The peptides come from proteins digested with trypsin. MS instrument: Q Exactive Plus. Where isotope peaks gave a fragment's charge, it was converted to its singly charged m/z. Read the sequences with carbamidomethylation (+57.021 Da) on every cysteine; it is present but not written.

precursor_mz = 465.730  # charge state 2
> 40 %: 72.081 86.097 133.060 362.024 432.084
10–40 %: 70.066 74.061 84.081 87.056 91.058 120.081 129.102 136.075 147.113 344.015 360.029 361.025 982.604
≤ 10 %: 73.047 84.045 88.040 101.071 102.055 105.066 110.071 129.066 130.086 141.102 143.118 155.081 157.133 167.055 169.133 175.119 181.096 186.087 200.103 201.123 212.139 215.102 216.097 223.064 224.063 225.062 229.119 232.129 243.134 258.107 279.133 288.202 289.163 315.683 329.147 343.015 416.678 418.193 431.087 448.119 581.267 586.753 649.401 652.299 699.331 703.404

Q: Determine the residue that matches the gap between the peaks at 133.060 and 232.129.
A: The separation is 99.069, consistent with valine (V) at residue mass 99.068.

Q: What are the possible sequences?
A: AGAELEGAVN
Assignment confidence: 0.95
Competing matches: none

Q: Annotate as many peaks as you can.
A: 72.081: imm. V | 84.045: imm. E-18 | 86.097: imm. L/I | 87.056: imm. N | 101.071: a2 | 102.055: imm. E | 129.066: b2 | 133.060: y1 | 200.103: b3 | 215.102: y2-17 | 232.129: y2 | 258.107: GAE internal | 329.147: b4 | 699.331: b8

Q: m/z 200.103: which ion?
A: At m/z 200.103 the ion is b3, which denotes the first 3 residues (AGA), charge 1+.